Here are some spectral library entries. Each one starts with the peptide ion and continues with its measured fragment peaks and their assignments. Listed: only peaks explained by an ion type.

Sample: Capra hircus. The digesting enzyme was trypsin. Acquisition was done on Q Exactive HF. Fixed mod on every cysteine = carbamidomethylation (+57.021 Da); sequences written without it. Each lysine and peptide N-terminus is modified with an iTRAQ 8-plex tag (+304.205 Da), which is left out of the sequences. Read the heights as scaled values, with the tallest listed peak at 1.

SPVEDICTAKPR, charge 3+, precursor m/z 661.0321
102.0548 0.14 imm E
112.0870 0.09 imm R-NH3
133.0431 0.19 imm C(cam)
175.1190 0.35 y1
255.1454 0.21 y2-NH3
272.1718 0.55 y2
305.2091 0.30 cleaved tag
326.1729 0.15 int PVE
364.2480 0.11 a1
392.2412 1.00 b1
441.1978 0.35 int PVED
518.7940 0.11 y6(2+)
519.2999 0.12 y6(2+) iso1
575.3373 0.19 y7(2+)
575.8388 0.19 y7(2+) iso1
588.3615 0.22 b3
697.3690 0.10 y9(2+)
704.4714 0.13 y3
765.4174 0.11 int CTAK
775.5077 0.23 y4
832.4265 0.40 b5
876.5561 0.42 y5
1036.5851 0.62 y6
1149.6672 0.25 y7
1264.7008 0.23 y8
1393.7372 0.25 y9
1394.7401 0.25 y9 iso1
Estimated probability: 0.99

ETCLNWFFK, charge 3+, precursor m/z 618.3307
102.0542 0.04 imm E
133.0428 0.13 imm C(cam)
159.0917 1.00 imm W
305.2086 0.07 cleaved tag
434.2533 0.39 b1
451.3148 0.33 y1
517.2902 0.05 b2-H2O
535.2993 0.18 b2
598.3830 0.40 y2
667.3375 0.09 a3
695.3310 0.32 b3
780.4150 0.07 a4
808.4152 0.10 b4
922.4539 0.42 b5
Estimated probability: 0.99

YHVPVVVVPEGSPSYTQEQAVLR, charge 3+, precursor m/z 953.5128
110.0712 0.12 imm H
136.0761 0.04 imm Y
157.0974 0.07 int SP-CO
169.1339 0.29 int VP-CO
175.1190 0.15 y1
185.0925 0.05 int SP
197.1283 0.36 int VP
199.1075 0.17 int PE-CO
227.1032 0.17 int PE
237.1350 0.04 int HV
284.1252 0.13 int PEG
288.2047 0.06 y2
296.1969 0.33 int VPV
303.1691 0.40 b2(2+)
352.7035 0.56 b3(2+)
395.2652 0.09 int VPVV
401.2305 0.28 b4(2+)
440.2798 0.06 a1
450.7641 0.74 b5(2+)
458.3097 0.06 y4
468.2725 0.38 b1
500.2987 0.47 b6(2+)
549.8320 0.08 b7(2+)
577.3407 0.18 a2
586.3672 0.13 y5
605.3309 0.81 b2
646.3282 0.04 y11(2+)
676.4028 0.23 a3
704.4005 1.00 b3
715.4133 0.08 y6
843.4709 0.10 y7
900.5215 0.12 b5
944.5140 0.13 y8
999.5863 0.14 b6
1098.6487 0.10 b7
1107.5767 0.10 y9
1194.6119 0.09 y10
1197.7349 0.04 b8
1291.6671 0.30 y11
1435.7168 0.10 y13
1643.7854 0.03 y15-H2O
1644.8073 0.05 y15-NH3
1661.8301 0.24 y15
Estimated probability: 0.99

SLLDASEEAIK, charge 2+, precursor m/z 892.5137
102.0552 0.13 imm E
305.2090 0.23 cleaved tag
364.2454 0.10 a1
392.2403 0.88 b1
451.3141 0.78 y1
477.3315 0.20 a2
487.3161 0.17 b2-H2O
505.3245 0.48 b2
564.3983 0.23 y2
590.4222 0.18 a3
600.3916 0.10 b3-H2O
618.4091 0.36 b3
635.4484 0.17 y3
733.4374 1.00 b4
776.4731 0.11 a5
804.4713 0.27 b5
873.4978 0.17 b6-H2O
980.5503 0.17 y6
1002.5388 0.15 b7-H2O
1020.5490 0.24 b7
1051.6007 0.11 y7
1149.5848 0.36 b8
1166.6014 0.14 y8
1220.6310 0.38 b9
Estimated probability: 0.99